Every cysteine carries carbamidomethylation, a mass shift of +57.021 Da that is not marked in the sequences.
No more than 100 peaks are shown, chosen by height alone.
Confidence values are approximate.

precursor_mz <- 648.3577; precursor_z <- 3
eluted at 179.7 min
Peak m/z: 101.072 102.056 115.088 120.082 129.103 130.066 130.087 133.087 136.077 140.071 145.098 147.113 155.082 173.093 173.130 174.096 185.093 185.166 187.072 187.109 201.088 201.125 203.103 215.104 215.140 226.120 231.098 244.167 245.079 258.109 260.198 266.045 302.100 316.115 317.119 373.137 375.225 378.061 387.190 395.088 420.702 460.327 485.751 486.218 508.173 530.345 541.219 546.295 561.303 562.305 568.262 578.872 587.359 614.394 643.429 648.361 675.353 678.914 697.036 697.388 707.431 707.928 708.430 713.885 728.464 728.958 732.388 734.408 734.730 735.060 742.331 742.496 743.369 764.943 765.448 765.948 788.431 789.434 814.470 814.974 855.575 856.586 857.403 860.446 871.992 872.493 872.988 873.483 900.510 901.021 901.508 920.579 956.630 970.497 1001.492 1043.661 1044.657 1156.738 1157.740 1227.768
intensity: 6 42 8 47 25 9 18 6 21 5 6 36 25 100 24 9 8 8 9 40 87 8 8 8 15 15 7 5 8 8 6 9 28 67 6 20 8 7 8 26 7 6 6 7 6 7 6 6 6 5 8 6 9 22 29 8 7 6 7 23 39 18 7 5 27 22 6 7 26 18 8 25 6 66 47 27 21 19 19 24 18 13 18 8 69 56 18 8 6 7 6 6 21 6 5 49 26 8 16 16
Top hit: AEDVDGEALSTLVLNRLK (99%)
Modifications: none
Calculated mass: 1942.0371 Da
Explained intensity: 67%
Bonds covered: 15 of 17
Protein match: 60 kDa heat shock protein, mitochondrial (HSPD1, P10809)
Protein positions: 275-292
Measured neutral mass: 1942.051 Da
Residues whose order the peaks leave open: A1-E2, N15-R16
Fragment matches: 173.093 is a2, 201.088 is b2, 871.992 is y16 2+, 316.115 is b3, 764.943 is y14 2+, 872.493 is y16 2+ isotope, 1043.661 is y9, 765.448 is y14 2+ isotope, 102.056 is imm. E, 187.109 is DV-CO internal, 707.431 is y13 2+, 147.113 is y1, 643.429 is y5, 302.100 is DGE internal, 765.948 is y14 2+ 2nd isotope, 1044.657 is y9 isotope, 129.103 is y1-H2O, 742.496 is y6, 814.974 is y15 2+ isotope, 173.130 is LS-CO internal, 614.394 is y11 2+, 956.630 is y8, 373.137 is DGEA internal, 814.470 is y15 2+, 130.087 is y1-NH3, 872.988 is y16 2+ 2nd isotope, 855.575 is y7, 707.928 is y13 2+ isotope, 1227.768 is y11, 215.140 is TL internal, 856.586 is y7 isotope, 187.072 is GE internal, 174.096 is a2 isotope, 201.125 is LS internal, 1156.738 is y10, 215.104 is DV internal, 258.109 is GEA internal, 245.079 is ED internal, 873.483 is y16 2+ 3rd isotope, 530.345 is y4, 708.430 is y13 2+ 2nd isotope, 678.914 is y12 2+, 317.119 is b3 isotope, 578.872 is y10 2+, 260.198 is y2

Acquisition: This one is from Homo sapiens. Sample details: method: Q Exactive, LC-MS/MS. The spectra were recorded with HCD fragmentation.